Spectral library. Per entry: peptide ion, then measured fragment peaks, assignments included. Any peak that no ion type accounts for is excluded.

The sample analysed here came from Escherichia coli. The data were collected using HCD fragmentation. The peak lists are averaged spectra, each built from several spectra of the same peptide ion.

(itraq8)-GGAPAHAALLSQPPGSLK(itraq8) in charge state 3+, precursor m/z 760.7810
110.0724	875	H immonium
155.0827	59	internal PG
224.1052	32	internal PGS-H2O
242.1159	57	internal PGS
305.2116	266	intact tag
398.2262	701	b6^2+
403.2610	81	y5^2+
419.2511	26	b2
433.7446	834	b7^2+
451.3186	340	y1
451.7863	316	y6^2+
462.2993	52	a3
469.2640	999	b8^2+
490.2925	142	b3
525.8063	342	b9^2+
564.4024	33	y2
582.3429	61	b10^2+
616.8569	123	b11-H2O^2+
625.8657	64	b11^2+
630.3878	60	a5
658.3865	319	b5
680.8919	27	b12-H2O^2+
708.4550	77	y4
795.4397	78	b6
805.5181	166	y5
806.5118	85	y5 M+1
866.4709	63	b7
902.5662	488	y6
937.5244	61	b8
1013.5860	24	y7-NH3
1117.6324	66	y8
1378.7512	58	b12
Assignment confidence: 99%

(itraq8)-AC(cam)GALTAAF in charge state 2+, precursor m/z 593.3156
166.0865	739	y1
237.1242	316	y2
305.2112	295	intact tag
376.2491	419	b1
536.2817	127	b2
636.3430	113	a4
664.3397	999	b4
777.4241	308	b5
860.4641	364	b6-H2O
878.4689	147	b6
931.4910	106	b7-H2O
949.5107	131	b7
Assignment confidence: 99%

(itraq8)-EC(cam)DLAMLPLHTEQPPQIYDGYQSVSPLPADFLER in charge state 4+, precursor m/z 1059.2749
101.0720	221	Q immonium
104.0537	77	M immonium
110.0723	273	H immonium
136.0766	999	Y immonium
141.1033	123	internal PA-CO
157.0982	118	internal SP-CO
169.0983	72	internal PA
175.1203	307	y1
183.1508	217	internal LP-CO
185.0939	45	internal SP
198.0883	141	internal QS-H2O
211.1455	117	internal LP
216.0989	69	internal QS
226.1199	182	internal QP
279.0987	76	internal YD
284.1253	119	internal PAD
292.1304	70	internal YQ
298.1786	93	internal SPL
305.2110	144	intact tag
323.1736	316	internal QPP
336.1213	149	internal YDG
424.2216	113	y7^2+
434.2544	116	b1
436.2580	174	internal PPQI
447.2199	40	internal ADFL
564.3174	347	y4
599.3172	75	internal PPQIY
679.3432	42	y5
706.3547	119	internal PLHTEQ
709.3124	184	b3
714.3493	153	internal PPQIYD
750.3759	41	y6
793.4015	39	b11^2+
793.9026	74	b11^2+ M+1
822.3987	163	b4
847.4365	566	y7
857.9258	109	b12^2+
893.4378	271	b5
912.9528	41	b13-H2O^2+
913.4466	89	b13-NH3^2+
921.9603	522	b13^2+
960.5342	126	y8
970.4825	112	b14^2+
1024.4764	287	b6
1057.5751	782	y9
1083.0475	202	b16^2+
1137.5615	361	b7
1139.5734	205	b17^2+
1144.6071	775	y10
1243.6888	135	y11
1278.6165	64	b19^2+
1330.7125	187	y12
1347.6827	111	b9
1458.7339	84	y13
1842.8699	116	b13
Assignment confidence: 99%